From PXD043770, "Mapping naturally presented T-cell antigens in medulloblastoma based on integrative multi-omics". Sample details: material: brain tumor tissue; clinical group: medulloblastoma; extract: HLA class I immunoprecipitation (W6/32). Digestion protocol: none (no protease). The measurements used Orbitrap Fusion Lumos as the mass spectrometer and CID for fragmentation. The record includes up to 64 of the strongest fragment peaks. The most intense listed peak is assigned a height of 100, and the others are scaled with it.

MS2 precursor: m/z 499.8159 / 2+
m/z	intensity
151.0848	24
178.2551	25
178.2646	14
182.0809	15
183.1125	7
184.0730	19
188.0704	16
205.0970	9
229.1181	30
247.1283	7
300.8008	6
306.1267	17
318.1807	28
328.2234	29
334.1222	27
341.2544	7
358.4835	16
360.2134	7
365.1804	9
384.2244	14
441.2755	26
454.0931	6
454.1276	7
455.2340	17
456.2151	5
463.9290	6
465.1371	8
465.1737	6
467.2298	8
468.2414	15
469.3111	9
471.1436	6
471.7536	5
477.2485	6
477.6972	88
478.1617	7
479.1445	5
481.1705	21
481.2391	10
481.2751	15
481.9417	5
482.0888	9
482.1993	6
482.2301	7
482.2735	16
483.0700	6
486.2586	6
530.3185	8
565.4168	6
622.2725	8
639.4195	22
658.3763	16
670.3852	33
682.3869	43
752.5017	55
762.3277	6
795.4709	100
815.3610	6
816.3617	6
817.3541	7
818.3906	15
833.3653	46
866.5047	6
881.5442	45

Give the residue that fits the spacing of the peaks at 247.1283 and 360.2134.
The separation is 113.0851, consistent with leucine or isoleucine (L/I) at residue mass 113.0841.

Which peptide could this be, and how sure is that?
KVLQGLIEV, 99%

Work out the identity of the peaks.
229.1181: y2-18, 247.1283: y2, 341.2544: b3, 360.2134: y3, 441.2755: b8^2, 469.3111: b4, 530.3185: y5, 639.4195: b6, 658.3763: y6, 752.5017: b7, 881.5442: b8